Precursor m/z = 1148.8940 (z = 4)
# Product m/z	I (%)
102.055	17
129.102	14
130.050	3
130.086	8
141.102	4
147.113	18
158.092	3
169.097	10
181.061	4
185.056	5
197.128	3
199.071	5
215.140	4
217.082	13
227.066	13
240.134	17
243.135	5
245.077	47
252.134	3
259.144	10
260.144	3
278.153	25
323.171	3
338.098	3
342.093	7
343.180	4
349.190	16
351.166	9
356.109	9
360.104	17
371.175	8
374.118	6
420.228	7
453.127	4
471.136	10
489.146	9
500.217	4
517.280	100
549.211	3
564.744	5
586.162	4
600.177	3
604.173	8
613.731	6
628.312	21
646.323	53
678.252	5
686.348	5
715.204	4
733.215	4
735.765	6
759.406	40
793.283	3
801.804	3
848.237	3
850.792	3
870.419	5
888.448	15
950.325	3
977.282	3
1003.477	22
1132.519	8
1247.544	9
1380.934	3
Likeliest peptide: NAKKEDS(ph)DEEEDDDS(ph)EEDEEDDEDEDEDEDEIEPAAMK (good, 90%)
Mods: phosphorylation on S7 and phosphorylation on S15; Calculated mass: 4591.5434 Da; Mass error: +0.8 ppm; Intensity explained: 86%; Bond coverage: 18 of 37; Species: Homo sapiens; Neutral mass: 4591.547 Da; Order not shown by the fragments: N1-D6, S7-E9, S15-E27
Annotated peaks: 102.055 = imm(E), 129.102 = y1-H2O, 130.086 = y1-NH3, 141.102 = internal PA-CO, 147.113 = y1, 158.092 = a2, 169.097 = internal PA, 215.140 = internal EI-CO, 217.082 = internal ED-CO, 227.066 = internal ED-H2O, 240.134 = internal PAA, 243.135 = internal EI, 245.077 = internal ED, 259.144 = y5 2+, 260.144 = y2-H2O, 278.153 = y2, 342.093 = internal EDD-H2O, 349.190 = y3, 356.109 = internal DEE-H2O, 360.104 = internal EDD, 371.175 = internal PAAM, 374.118 = internal DEE, 420.228 = y4, 489.146 = internal EEDD, 500.217 = b9-H3PO4 2+, 517.280 = y5, 549.211 = b9 2+, 564.744 = b10-H3PO4 2+, 613.731 = b10 2+, 628.312 = y6-H2O, 646.323 = y6, 678.252 = b11 2+, 686.348 = b6, 735.765 = b12 2+, 759.406 = y7, 793.283 = b13 2+, 801.804 = b14-H3PO4 2+, 850.792 = b14 2+, 888.448 = y8, 1003.477 = y9, 1132.519 = y10, 1247.544 = y11

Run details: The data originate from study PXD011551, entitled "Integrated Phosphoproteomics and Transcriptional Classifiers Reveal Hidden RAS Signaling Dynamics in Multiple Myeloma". The sample was prepared from Homo sapiens. The sample: health: multiple myeloma; strain: MM.1S; extract: phosphopeptide enrichment (Fe3+-IMAC). Digestion protease: trypsin. Note that the data were acquired on Q Exactive Plus with HCD fragmentation.